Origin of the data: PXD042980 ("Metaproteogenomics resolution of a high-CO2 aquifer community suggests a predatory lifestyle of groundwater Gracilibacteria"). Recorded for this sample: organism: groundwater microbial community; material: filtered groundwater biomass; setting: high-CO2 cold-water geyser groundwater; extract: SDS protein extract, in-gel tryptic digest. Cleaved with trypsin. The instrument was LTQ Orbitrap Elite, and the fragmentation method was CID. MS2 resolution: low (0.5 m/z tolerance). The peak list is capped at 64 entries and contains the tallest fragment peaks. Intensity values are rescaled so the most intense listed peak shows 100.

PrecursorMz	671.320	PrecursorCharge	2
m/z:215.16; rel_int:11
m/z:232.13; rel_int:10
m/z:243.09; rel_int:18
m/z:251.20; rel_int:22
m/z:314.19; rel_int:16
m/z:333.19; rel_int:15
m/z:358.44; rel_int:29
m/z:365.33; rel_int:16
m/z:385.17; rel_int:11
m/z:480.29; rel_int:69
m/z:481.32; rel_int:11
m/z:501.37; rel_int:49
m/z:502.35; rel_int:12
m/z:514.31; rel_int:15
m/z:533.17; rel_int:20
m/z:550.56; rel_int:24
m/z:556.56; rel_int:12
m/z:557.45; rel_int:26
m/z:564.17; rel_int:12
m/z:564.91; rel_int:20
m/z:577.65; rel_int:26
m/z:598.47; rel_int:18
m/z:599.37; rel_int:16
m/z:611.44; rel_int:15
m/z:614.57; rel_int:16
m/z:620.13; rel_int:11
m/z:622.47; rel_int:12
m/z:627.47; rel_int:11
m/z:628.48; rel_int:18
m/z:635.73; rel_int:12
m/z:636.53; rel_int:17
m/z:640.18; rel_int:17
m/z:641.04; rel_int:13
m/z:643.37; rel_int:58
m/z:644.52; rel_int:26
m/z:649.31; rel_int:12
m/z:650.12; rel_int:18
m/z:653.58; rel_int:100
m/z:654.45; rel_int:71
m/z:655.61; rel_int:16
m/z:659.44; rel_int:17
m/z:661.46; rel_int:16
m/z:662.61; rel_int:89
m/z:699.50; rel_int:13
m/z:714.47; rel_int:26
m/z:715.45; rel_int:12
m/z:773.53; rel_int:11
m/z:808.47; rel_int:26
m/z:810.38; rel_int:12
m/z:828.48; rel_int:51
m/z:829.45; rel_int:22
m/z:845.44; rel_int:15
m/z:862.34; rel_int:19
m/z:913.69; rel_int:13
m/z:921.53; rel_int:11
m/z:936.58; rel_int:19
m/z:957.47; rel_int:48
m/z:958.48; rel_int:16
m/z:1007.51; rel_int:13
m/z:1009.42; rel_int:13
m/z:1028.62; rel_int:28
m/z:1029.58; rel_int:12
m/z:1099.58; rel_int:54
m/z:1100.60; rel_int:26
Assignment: LEAAENAYFTGR
Estimated probability: 90%
Modified residues: none; Calculated mass: 1340.6361 Da; Matched intensity: 50%; Cleavages seen: 9 of 11; Neutral mass: 1340.625 Da
Fragment assignments: 215.16 a2 or y2-NH3, 232.13 y2, 243.09 b2, 314.19 b3, 333.19 y3, 385.17 b4, 480.29 y4, 481.32 y4 13C, 514.31 b5, 550.56 y10++, 628.48 b6, 643.37 y5, 644.52 y5 13C, 662.61 prec-H2O++, 699.50 b7, 714.47 y6, 715.45 y6 13C, 828.48 y7, 829.45 y7 13C, 845.44 b8-NH3, 862.34 b8, 957.47 y8, 958.48 y8 13C, 1009.42 b9, 1028.62 y9, 1029.58 y9 13C, 1099.58 y10, 1100.60 y10 13C